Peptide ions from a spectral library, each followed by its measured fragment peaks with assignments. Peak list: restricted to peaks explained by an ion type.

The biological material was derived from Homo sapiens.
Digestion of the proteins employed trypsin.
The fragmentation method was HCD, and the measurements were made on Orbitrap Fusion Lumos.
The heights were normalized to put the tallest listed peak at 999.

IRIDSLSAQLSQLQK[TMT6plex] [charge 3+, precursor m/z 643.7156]
200.103=74 "int. AQ"
216.098=125 "int. SQ"
230.170=185 "intact tag"
244.158=56 "y2-17^2"
253.166=49 "b2-17"
311.171=55 "int. QLS-18"
329.183=52 "int. QLS"
376.276=639 "y1"
384.225=55 "b7-18^2"
419.743=62 "b8-18^2"
486.323=85 "y2-18"
487.309=236 "y2-17"
498.304=147 "b4"
504.335=999 "y2"
585.336=116 "b5"
617.419=612 "y3"
670.424=60 "a6"
698.420=173 "b6"
728.452=131 "y4-17"
745.476=209 "y4"
767.441=237 "b7-18"
785.452=280 "b7"
815.484=70 "y5-17"
828.493=139 "a8"
832.509=339 "y5"
856.488=297 "b8"
945.594=70 "y6"
956.552=195 "a9"
984.546=697 "b9"
1069.636=150 "a10"
1097.629=92 "b10"
1166.653=72 "b11-18"
1184.663=58 "b11"
1284.721=48 "a12"
1312.721=67 "b12"
Confidence: almost certain, 99%

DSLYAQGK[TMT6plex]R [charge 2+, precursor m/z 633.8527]
136.075=144 "imm. Y"
175.071=58 "a2"
175.118=207 "y1"
203.066=77 "b2"
230.170=267 "intact tag"
298.140=293 "b3-18"
316.150=88 "b3"
476.283=142 "y6^2"
479.214=67 "b4"
532.823=122 "y7^2"
572.372=178 "y3-17"
576.340=999 "y8^2"
589.397=63 "y3"
624.849=184 "precursor-18^2"
625.339=162 "precursor-17^2"
700.429=143 "y4-17"
717.458=56 "y4"
771.466=229 "y5-17"
788.495=212 "y5"
934.528=158 "y6-17"
951.550=167 "y6"
Confidence: almost certain, 99%

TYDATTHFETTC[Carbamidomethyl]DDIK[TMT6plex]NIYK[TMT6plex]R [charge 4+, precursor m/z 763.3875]
110.071=266 "imm. H"
136.075=188 "imm. Y"
175.119=95 "y1"
230.170=168 "intact tag"
237.124=999 "a2"
239.114=147 "int. TH"
257.140=94 "int. HF-28"
265.119=113 "b2"
279.099=86 "int. YD"
285.135=118 "int. HF"
380.147=248 "b3"
464.977=249 "y7^3"
503.319=183 "y8^3"
662.372=133 "y12^3"
696.961=284 "y7^2"
705.385=212 "y13^3"
754.416=430 "y14^3"
800.095=329 "y15^3"
833.777=123 "y16^3"
867.463=100 "y17^3"
891.142=79 "y18^3"
892.006=93 "y10^2"
929.485=166 "y19^3"
942.531=153 "y11^2"
993.052=232 "y12^2"
1048.562=78 "y13-18^2"
1049.067=128 "y13-17^2"
1057.575=283 "y13^2"
1131.108=423 "y14^2"
Confidence: almost certain, 99%